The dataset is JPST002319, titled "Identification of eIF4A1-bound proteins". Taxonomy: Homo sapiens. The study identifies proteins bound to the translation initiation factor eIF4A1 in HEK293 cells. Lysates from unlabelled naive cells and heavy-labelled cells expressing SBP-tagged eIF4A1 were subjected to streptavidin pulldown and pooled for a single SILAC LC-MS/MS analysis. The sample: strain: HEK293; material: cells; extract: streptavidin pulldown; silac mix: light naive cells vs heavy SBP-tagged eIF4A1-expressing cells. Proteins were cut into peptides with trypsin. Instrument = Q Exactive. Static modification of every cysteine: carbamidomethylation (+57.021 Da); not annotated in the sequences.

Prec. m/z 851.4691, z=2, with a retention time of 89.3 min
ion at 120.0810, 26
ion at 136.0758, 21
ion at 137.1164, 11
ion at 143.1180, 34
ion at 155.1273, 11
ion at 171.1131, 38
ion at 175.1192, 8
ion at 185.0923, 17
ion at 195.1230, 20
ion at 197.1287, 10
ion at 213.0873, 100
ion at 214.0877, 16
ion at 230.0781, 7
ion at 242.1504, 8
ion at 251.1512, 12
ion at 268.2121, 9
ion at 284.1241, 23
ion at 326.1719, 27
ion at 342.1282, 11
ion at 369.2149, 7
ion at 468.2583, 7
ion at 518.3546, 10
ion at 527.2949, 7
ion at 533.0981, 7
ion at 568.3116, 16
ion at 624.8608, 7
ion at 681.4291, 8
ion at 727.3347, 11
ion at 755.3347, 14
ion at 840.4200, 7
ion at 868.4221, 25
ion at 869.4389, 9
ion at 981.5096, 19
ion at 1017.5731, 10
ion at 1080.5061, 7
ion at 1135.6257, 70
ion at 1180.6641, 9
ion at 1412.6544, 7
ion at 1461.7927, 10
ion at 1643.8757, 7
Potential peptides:
- GLAPDLPEDLYHLIK[+8.0142]	confident, 99%
Theoretical neutral mass: 1700.9229 Da; Precursor error: +0.5 ppm; Explained intensity: 46%; Bonds covered: 7 of 14; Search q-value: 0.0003; Taxon: Homo sapiens; Residues the ladder does not order: G1-L2, P4-D5, P7-Y11, H12-L13
Peak labels: 136.0758 [imm(Y)]; 137.1164 [y1-H2O]; 143.1180 [a2]; 155.1273 [y1]; 171.1131 [b2]; 242.1504 [b3]; 268.2121 [y2]; 284.1241 [int(APD)]; 326.1719 [int(PDL)]; 342.1282 [int(PED)]; 518.3546 [y4]; 527.2949 [int(LYHL)]; 568.3116 [y9^2+]; 624.8608 [y10^2+]; 755.3347 [int(PEDLYH)]; 1135.6257 [y9]